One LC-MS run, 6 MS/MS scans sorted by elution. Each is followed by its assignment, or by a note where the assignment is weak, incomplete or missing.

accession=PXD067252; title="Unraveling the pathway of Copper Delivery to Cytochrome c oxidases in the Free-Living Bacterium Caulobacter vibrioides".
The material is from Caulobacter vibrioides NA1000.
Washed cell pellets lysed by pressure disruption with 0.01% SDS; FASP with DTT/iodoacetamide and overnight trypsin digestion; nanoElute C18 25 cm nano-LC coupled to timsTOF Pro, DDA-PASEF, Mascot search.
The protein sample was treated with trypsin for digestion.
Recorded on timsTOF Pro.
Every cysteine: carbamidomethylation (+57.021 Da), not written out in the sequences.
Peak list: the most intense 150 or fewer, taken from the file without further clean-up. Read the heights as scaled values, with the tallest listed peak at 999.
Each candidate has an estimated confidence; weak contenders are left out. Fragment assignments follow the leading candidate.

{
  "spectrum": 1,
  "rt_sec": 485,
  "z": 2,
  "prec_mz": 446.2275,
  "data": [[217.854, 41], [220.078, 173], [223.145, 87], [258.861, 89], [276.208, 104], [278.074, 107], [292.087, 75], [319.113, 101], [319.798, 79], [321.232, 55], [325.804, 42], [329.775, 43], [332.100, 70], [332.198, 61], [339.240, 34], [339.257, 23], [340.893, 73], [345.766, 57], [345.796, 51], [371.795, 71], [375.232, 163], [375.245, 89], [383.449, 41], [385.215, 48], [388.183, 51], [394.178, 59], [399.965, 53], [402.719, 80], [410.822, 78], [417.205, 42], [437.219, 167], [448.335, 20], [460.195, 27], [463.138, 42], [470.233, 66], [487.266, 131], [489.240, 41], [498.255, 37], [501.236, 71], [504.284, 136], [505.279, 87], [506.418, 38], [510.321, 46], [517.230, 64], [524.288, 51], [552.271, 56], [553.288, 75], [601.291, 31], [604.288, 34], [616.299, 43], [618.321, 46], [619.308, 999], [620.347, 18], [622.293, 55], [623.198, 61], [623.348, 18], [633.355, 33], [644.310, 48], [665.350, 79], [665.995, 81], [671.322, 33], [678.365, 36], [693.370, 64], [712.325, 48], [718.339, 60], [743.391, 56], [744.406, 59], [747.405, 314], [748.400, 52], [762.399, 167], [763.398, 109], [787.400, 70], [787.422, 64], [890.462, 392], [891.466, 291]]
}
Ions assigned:
ion	m/z
y3	375.23
y8^2	402.72
precursor-H2O^2	437.22
b6	517.23
b7	616.30
y7	747.41
y8-NH3	787.40
Candidate sequences:
#1 SGLDSGVTR (0.50)

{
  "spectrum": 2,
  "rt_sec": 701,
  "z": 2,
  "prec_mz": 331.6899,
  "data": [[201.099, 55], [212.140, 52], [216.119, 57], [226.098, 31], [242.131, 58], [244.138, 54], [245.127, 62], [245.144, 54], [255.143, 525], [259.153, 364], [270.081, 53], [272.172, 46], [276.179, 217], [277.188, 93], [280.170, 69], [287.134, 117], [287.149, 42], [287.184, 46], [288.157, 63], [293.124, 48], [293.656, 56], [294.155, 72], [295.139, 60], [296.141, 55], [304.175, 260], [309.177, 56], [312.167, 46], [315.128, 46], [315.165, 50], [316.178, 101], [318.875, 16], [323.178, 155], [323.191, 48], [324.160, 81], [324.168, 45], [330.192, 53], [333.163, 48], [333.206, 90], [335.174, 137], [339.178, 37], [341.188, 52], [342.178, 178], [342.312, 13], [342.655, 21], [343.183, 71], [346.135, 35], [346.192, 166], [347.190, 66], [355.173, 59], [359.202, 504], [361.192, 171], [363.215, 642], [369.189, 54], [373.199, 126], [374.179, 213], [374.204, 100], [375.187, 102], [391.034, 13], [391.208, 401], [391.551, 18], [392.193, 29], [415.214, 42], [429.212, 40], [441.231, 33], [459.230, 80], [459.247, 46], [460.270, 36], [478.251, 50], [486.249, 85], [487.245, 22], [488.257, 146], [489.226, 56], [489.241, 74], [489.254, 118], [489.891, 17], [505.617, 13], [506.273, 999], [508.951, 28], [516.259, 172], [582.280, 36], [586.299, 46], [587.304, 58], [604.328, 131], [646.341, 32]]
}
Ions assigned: -
Candidate sequences: no peptide assigned

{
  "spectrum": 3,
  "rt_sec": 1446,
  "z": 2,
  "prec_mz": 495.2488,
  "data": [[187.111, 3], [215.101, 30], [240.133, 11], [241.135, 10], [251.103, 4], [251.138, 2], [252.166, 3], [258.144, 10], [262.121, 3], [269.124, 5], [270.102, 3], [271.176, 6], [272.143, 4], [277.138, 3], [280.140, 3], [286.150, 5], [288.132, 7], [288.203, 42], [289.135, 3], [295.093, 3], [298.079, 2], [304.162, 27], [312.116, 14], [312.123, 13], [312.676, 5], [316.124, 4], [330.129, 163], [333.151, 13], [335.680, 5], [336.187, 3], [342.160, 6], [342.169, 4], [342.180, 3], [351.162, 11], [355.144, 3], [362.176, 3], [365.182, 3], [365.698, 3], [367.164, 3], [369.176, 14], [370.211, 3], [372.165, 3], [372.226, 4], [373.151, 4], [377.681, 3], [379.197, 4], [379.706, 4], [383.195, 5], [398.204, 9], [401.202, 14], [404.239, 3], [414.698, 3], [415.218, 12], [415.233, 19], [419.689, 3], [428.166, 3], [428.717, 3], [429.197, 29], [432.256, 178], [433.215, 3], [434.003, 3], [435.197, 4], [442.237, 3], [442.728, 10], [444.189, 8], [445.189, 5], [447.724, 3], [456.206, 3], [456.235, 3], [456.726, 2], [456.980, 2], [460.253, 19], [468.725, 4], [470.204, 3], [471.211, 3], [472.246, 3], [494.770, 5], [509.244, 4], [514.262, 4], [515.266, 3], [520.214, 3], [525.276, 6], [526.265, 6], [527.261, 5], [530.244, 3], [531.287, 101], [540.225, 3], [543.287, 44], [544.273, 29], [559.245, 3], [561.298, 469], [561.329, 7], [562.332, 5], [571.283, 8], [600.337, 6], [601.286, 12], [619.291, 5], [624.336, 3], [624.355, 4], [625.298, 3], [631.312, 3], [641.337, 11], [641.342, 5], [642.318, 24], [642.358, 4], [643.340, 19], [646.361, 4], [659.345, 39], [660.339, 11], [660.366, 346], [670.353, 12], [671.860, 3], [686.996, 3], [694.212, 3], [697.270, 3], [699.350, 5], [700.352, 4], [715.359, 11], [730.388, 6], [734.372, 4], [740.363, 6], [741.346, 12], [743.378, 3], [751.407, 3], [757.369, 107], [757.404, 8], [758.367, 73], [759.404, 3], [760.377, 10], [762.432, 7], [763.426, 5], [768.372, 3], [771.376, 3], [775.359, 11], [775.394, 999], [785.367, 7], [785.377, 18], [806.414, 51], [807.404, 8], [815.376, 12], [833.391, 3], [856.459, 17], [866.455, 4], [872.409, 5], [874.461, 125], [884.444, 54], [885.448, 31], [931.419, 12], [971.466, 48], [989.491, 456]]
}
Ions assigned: -
Candidate sequences: no confident match

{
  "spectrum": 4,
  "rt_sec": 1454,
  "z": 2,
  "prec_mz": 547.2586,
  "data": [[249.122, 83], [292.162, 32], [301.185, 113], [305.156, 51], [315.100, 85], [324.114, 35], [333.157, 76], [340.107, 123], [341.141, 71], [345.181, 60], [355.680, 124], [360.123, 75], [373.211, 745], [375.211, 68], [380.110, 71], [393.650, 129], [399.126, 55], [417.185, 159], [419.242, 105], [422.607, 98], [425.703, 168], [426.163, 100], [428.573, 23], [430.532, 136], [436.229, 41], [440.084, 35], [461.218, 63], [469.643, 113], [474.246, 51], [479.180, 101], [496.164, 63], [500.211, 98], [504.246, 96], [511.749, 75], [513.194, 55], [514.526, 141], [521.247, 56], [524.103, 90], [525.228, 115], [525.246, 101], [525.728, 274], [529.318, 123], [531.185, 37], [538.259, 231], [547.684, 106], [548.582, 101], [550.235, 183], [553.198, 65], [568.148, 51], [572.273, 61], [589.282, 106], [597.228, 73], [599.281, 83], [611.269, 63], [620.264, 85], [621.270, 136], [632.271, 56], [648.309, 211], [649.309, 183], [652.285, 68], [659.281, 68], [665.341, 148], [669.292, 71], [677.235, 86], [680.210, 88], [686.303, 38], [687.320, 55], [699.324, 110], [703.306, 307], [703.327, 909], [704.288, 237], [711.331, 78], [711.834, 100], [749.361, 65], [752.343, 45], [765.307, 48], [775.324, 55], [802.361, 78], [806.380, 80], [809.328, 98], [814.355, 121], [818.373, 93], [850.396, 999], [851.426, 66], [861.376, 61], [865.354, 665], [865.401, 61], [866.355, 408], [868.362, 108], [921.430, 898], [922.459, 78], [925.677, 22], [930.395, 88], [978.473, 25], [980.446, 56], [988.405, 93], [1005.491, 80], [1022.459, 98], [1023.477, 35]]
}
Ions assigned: -
Candidate sequences: unidentified

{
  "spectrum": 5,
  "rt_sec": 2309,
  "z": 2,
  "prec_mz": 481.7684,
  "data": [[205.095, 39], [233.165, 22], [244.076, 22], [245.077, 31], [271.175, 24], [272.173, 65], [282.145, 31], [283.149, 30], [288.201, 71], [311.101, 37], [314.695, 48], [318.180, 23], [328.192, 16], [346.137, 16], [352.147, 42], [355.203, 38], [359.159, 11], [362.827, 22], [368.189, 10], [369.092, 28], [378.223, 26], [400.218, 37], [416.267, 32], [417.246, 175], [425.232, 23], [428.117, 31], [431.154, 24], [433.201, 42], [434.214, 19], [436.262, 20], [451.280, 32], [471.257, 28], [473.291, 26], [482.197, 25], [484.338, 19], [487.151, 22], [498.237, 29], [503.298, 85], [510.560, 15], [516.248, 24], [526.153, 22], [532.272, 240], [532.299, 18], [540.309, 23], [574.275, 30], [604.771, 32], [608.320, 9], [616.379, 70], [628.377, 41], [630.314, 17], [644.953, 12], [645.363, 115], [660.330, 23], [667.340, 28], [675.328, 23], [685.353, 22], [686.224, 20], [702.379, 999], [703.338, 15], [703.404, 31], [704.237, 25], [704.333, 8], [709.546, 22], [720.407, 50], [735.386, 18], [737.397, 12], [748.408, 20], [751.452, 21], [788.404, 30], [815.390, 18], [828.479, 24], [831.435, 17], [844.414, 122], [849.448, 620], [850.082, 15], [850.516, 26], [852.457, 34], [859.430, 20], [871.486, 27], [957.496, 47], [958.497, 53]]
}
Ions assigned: -
Candidate sequences: unknown

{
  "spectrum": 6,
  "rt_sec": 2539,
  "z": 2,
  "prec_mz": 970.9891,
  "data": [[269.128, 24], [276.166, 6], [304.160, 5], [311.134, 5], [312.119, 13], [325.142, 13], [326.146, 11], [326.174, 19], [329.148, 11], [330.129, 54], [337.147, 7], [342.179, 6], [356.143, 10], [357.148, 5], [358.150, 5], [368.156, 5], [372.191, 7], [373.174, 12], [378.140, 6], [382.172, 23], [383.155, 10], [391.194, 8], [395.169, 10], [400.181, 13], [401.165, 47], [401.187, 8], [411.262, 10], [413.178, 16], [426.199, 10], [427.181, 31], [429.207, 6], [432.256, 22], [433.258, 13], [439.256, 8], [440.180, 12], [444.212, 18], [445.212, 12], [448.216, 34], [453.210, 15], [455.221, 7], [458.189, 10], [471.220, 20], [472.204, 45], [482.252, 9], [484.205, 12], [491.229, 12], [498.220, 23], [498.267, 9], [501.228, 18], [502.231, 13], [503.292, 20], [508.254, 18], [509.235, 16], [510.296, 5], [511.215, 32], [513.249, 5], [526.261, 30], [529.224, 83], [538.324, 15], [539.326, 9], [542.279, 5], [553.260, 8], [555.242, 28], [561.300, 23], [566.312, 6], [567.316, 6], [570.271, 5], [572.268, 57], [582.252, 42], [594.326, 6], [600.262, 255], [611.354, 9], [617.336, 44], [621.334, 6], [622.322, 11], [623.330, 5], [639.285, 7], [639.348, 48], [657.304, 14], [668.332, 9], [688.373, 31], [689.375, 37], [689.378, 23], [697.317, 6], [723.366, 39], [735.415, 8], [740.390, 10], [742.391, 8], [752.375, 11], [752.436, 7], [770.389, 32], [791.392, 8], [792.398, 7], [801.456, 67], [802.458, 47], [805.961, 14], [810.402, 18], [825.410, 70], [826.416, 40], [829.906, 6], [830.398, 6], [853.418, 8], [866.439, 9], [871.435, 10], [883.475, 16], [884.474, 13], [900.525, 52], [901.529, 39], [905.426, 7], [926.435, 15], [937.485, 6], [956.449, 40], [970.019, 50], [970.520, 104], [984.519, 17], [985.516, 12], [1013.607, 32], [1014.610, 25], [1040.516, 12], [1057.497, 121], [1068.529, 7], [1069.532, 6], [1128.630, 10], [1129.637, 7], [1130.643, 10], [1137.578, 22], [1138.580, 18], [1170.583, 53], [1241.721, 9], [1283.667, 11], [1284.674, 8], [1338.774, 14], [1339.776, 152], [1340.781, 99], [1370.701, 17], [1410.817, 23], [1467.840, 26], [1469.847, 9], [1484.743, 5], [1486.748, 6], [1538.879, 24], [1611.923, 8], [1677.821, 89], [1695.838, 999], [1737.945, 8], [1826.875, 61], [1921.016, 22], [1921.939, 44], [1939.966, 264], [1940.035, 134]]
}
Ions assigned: -
Candidate sequences: unidentified
Some peaks fit a peptide that may have been co-isolated: AEEAAGAPLDIVIANAGVTR, charge 2, m/z 969.52; its peaks: y2 276.17, b3 330.13, b4 401.17, y4 432.26, b5 472.20, y5 503.29, b6 529.22, b7 600.26, y6 617.34, y7 688.37, b8 697.32, y8 801.46, b9 810.40, y9 900.53, y10 1013.61, y11 1128.63, b12 1137.58, y12 1241.72, y13 1338.77, y18 1737.95